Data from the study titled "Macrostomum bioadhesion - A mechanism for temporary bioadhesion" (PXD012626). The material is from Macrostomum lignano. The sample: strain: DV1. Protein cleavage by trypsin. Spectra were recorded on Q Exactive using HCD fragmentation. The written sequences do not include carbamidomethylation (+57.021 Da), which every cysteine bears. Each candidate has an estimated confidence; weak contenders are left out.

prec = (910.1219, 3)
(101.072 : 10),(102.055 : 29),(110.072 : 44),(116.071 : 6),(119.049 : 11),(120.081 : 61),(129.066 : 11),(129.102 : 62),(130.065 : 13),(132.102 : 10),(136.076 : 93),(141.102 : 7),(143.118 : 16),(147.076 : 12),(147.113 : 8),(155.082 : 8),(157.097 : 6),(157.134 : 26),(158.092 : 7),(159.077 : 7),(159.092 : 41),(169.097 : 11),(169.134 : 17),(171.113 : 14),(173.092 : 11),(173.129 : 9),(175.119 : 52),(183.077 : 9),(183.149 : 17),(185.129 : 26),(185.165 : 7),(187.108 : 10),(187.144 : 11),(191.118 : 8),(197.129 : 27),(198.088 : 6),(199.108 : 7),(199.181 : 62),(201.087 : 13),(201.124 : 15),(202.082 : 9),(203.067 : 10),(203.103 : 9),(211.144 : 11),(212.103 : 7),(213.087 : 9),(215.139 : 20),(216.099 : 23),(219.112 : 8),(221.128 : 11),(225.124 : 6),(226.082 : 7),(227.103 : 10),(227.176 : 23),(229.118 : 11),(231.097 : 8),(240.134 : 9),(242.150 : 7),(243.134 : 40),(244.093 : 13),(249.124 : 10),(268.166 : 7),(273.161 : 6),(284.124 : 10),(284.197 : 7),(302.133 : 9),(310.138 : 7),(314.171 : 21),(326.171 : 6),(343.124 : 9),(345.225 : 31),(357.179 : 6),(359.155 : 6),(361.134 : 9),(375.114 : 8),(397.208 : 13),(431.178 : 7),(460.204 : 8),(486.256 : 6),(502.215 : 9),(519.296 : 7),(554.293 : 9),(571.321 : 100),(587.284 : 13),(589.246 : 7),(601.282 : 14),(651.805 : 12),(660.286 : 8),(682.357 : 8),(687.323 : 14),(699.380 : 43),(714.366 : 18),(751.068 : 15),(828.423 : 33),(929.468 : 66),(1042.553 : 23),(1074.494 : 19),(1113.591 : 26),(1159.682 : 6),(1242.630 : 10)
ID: LIGSDDISASDVEALEALTEQPEGLR, firm, 99%
Theoretical neutral mass: 2727.3450 Da; Precursor mass error: -0.4 ppm; Explained intensity: 40%; Bond coverage: 15 of 25; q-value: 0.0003; Observed mass: 2727.344 Da
Interpreted peaks: 175.119 (y1+ +R), 345.225 (y3+ +GL), 571.321 (y5+ +PE), 699.380 (y6+ +Q), 828.423 (y7+ +E), 929.468 (y8+ +T), 1042.553 (y9+ +L), 1113.591 (y10+ +A), 1242.630 (y11+ +E), 227.176 (b2+ +LI), 284.197 (b3+ +G), 486.256 (b5+ +SD), 601.282 (b6+ +D), 714.366 (b7+ +I), 1074.494 (b11+), 158.092 (y1-NH3+), 554.293 (y5-NH3+), 682.357 (y6-NH3+), 199.181 (a2+), 284.124 (internal PEG), 302.133 (internal SDV), 314.171 (internal EAL), 359.155 (internal TEQ), 361.134 (internal SASD), 375.114 (internal GSDD), 397.208 (internal PEGL), 431.178 (internal SDDI), 101.072 (imm. Q), 102.055 (imm. E)